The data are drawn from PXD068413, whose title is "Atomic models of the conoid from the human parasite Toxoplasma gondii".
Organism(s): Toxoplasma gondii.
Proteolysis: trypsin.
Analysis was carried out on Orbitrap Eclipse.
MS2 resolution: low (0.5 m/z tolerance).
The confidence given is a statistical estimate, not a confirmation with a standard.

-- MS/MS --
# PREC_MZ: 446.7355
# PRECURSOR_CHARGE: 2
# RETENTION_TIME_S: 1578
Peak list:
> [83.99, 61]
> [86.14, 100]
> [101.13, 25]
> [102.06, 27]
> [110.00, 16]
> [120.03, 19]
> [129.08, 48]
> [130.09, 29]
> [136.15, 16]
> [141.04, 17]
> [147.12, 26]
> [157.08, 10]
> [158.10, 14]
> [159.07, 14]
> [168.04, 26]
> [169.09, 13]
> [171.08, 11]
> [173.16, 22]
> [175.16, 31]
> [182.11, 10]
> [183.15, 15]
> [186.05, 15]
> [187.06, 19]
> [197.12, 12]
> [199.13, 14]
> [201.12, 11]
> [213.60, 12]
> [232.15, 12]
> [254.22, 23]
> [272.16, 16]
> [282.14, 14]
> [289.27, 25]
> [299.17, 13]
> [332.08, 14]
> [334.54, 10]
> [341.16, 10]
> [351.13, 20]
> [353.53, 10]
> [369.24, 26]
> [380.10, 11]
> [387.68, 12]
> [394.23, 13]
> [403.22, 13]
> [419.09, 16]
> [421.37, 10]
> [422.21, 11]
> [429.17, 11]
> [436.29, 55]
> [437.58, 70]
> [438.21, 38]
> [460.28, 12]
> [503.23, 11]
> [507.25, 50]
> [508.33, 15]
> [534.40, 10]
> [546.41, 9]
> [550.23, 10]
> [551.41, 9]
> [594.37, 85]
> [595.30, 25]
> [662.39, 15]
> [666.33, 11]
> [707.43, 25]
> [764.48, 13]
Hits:
* QGLSAFGGR | 99%
Elemental formula: C38H61N13O12
Calculated mass: 891.4563 Da
Mass error: +0.2 ppm
Protein: Uncharacterized protein (TGME49_220510, S8GH04)
Location: 100-108
Identified fragments: 86.14: immonium L/I, 101.13: a1, 120.03: immonium F, 158.10: a2 or y1-NH3, 168.04: b2-H2O, 175.16: y1, 186.05: b2, 232.15: y2, 254.22: y5²⁺, 272.16: y3-NH3, 282.14: b3-NH3, 289.27: y3, 299.17: b3, 369.24: b4-NH3, 436.29: y4, 437.58: prec-H2O²⁺, 507.25: y5, 508.33: y5 isotope, 594.37: y6, 595.30: y6 isotope, 707.43: y7, 764.48: y8